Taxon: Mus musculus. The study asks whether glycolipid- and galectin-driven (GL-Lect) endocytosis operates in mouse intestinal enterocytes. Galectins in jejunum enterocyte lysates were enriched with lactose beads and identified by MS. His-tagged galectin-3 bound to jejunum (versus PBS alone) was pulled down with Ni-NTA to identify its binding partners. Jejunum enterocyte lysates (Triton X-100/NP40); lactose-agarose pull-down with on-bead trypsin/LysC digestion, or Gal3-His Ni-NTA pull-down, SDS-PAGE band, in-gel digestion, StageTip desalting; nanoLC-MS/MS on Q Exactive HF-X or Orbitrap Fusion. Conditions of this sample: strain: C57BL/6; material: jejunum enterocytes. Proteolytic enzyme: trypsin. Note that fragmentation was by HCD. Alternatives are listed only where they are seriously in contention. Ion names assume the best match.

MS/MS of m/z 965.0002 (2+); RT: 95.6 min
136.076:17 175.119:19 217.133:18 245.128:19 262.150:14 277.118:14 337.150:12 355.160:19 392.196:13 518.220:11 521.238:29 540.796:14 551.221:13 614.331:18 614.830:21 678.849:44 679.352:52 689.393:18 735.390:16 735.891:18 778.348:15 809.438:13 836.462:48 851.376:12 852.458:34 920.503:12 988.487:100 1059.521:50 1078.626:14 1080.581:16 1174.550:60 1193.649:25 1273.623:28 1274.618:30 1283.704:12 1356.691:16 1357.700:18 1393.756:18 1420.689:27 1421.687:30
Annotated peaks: 136.076 [imm Y]; 175.119 [y1]; 355.160 [b4-H2O]; 518.220 [b5-H2O]; 689.393 [y7]; 851.376 [b8]; 852.458 [y8]; 1078.626 [y10]; 1193.649 [y11]; 1393.756 [y13]
Peptide candidates:
1. (+42.01)-AASTYSLDILYSGSGILR 35%
2. other 65%
Neutral mass: 1927.986 Da